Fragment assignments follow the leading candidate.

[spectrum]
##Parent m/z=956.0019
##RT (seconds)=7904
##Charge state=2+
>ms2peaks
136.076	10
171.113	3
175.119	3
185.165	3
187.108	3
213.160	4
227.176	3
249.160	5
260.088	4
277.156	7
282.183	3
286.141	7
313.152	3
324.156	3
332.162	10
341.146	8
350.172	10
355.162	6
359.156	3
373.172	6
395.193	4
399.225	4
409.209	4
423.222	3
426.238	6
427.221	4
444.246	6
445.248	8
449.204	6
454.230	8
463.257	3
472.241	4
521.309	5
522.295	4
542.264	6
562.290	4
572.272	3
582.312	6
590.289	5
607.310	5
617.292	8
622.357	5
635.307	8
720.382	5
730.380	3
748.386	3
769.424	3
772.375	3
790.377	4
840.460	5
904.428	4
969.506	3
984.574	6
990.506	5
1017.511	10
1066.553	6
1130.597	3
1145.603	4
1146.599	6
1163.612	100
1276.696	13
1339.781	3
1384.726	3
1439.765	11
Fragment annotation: Y immonium (136.076), b2 (171.113), SV internal (187.108), YL-CO internal (249.160), GDS internal (260.088), YL internal (277.156), b3 (286.141), PPE internal (324.156), SVY-H2O internal (332.162), SVY internal (350.172), b4-H2O (355.162), GDSV internal (359.156), b4 (373.172), PPEA internal (395.193), a5 (444.246), EAFT internal (449.204), b5-H2O (454.230), SVYL internal (463.257), b5 (472.241), y4 (521.309), PPEAF internal (542.264), y10++ (582.312), a6 (607.310), b6-H2O (617.292), y5 (622.357), b6 (635.307), y12++ (720.382), b7-H2O (730.380), b7 (748.386), y6 (769.424), y7 (840.460), y8 (969.506), y9 (1066.553), y10-H2O (1145.603), y10 (1163.612), y11 (1276.696), y12 (1439.765)
Assignment: LGDSVYLPPEAFTFNIK
Reliability: 99%
Mods: none
Formula: C91H135N19O26
Monoisotopic mass: 1909.9826 Da
Precursor mass error: +3.5 ppm
Intensity explained: 72%
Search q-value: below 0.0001
Protein's organism: Mus musculus
Precursor neutral mass: 1909.989 Da
Residues the ladder does not order: L1-G2, F14-K17

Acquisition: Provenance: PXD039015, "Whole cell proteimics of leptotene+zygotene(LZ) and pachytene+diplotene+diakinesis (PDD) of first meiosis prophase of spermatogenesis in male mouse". The sample material stems from Mus musculus. Protein digestion was performed with trypsin. The spectra come from Q Exactive Plus, and fragmentation was by HCD.